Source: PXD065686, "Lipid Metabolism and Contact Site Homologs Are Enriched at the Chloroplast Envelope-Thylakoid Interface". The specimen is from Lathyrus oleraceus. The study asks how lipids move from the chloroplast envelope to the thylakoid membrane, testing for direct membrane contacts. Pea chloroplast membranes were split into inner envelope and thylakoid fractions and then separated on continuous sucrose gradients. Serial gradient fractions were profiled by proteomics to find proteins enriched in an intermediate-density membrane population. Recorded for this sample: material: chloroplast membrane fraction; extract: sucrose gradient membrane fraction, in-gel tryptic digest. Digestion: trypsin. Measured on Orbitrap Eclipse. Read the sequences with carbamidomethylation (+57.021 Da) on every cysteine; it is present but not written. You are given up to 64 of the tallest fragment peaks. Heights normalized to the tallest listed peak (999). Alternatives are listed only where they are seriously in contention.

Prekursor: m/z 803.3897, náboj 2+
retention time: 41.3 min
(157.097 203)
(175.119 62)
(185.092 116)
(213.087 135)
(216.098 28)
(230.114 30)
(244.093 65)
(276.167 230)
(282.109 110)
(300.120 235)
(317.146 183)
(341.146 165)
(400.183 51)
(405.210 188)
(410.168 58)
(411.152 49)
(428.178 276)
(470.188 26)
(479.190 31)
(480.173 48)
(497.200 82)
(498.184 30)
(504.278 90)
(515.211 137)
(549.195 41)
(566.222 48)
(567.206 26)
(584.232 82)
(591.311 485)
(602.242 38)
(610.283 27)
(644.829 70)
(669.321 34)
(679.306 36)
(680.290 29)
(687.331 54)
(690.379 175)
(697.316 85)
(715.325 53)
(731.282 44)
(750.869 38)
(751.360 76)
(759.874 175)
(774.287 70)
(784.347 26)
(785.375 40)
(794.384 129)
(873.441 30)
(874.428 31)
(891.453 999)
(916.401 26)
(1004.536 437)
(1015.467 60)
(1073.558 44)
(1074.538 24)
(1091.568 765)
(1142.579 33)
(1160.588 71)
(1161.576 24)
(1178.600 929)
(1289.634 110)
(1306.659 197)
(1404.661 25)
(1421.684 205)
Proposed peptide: SPDQSSLSNVSVETR
P(correct): 0.99
Mods: none
Molecular formula: C64H108N20O28
Mass error: +0.4 ppm
Precursor neutral mass: 1604.765 Da
Peak assignments: 891.453 y8, 1178.600 y11, 1091.568 y10, 591.311 y5, 1004.536 y9, 428.178 b4, 300.120 b3, 276.167 y2, 1421.684 y13, 157.097 a2, 1306.659 y12, 405.210 y3, 690.379 y6, 759.874 y14++, 341.146 internal PDQ, 515.211 b5, 213.087 internal PD, 794.384 p-H2O++, 185.092 b2, 282.109 b3-H2O, 1289.634 y12-NH3, 504.278 y4, 697.316 b7-H2O, 584.232 b6-H2O, 497.200 b5-H2O, 751.360 y14-NH3++, 1160.588 y11-H2O, 644.829 y12-H2O++, 244.093 internal DQ, 175.119 y1, 1015.467 b10, 410.168 b4-H2O, 687.331 a7, 715.325 b7, 400.183 a4, 411.152 b4-NH3, 1073.558 y10-H2O, 602.242 b6, 750.869 y14-H2O++, 874.428 y8-NH3, 498.184 b5-NH3, 873.441 y8-H2O, 216.098 internal QS, 784.347 b8-H2O, 916.401 b9, 1404.661 y13-NH3, 1074.538 y10-NH3, 1161.576 y11-NH3